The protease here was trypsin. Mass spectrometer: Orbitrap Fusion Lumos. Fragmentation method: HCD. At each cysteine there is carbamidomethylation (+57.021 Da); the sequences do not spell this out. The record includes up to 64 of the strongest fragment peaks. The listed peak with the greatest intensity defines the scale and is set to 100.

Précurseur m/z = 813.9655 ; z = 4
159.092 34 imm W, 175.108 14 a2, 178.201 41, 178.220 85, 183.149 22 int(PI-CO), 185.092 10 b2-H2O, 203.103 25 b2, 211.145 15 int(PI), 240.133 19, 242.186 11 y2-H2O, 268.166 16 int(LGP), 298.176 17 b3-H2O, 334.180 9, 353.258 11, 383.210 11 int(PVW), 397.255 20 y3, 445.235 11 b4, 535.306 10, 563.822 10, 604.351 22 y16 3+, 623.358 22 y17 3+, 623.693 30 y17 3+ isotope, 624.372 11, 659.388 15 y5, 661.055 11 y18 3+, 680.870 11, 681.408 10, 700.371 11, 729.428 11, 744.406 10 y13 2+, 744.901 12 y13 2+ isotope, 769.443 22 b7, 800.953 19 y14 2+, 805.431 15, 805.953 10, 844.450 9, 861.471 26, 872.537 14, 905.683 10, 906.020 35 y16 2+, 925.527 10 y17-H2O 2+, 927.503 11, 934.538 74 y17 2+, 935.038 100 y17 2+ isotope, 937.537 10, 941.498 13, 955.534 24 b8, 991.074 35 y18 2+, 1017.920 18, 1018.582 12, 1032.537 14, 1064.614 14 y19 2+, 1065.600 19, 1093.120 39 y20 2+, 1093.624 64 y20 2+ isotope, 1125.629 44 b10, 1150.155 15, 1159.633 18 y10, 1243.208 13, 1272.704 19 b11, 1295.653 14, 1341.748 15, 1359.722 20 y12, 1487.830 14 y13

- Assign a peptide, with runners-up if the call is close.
  TTIEKPVWLGFLGPIIKAETGDKVYVHLK (prob. 99%)

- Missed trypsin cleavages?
  The count is 2, after K17 and K23.

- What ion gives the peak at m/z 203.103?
  The m/z 203.103 peak is b2, meaning the first 2 residues (TT), charge 1+.

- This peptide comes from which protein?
  Ceruloplasmin (CP, F7GFB4), residues 82 to 110 (other genes whose proteins hold it: 1).